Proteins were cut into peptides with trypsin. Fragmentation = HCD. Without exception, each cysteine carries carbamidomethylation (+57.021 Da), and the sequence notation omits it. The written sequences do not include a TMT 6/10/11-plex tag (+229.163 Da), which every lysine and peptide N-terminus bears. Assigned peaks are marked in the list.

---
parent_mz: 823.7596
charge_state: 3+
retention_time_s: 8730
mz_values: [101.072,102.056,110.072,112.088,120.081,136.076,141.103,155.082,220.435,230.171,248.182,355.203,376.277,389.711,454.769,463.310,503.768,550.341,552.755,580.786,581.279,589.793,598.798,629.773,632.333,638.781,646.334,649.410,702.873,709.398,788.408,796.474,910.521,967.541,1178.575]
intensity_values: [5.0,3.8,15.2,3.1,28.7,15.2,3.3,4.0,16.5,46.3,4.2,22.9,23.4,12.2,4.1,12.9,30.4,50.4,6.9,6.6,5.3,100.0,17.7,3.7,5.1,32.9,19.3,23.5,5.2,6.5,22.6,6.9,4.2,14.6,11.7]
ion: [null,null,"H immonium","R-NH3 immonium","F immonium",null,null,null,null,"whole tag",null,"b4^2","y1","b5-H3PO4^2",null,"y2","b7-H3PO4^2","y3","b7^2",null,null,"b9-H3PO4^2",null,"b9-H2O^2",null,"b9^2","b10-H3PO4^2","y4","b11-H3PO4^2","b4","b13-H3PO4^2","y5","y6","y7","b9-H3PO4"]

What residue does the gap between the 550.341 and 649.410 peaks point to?
Measured gap 99.069 versus residue mass 99.068: a match to valine (V).

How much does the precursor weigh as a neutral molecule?
2468.257 Da, which is the difference m/z − 1.00728 multiplied by 3.

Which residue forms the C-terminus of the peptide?
Residue: lysine (K).

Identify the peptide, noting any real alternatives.
ARHDS[Phospho]LDGDILGNFVSSK
Conf.: confident
Could also be: -

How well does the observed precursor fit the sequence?
The m/z should be 823.7562 in theory, so the error is +4.2 ppm.

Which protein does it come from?
Probable ubiquitin carboxyl-terminal hydrolase MINDY-4 (Mindy4, Q3UQI9), residues 139 to 156.

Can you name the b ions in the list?
b4, b7 and b9.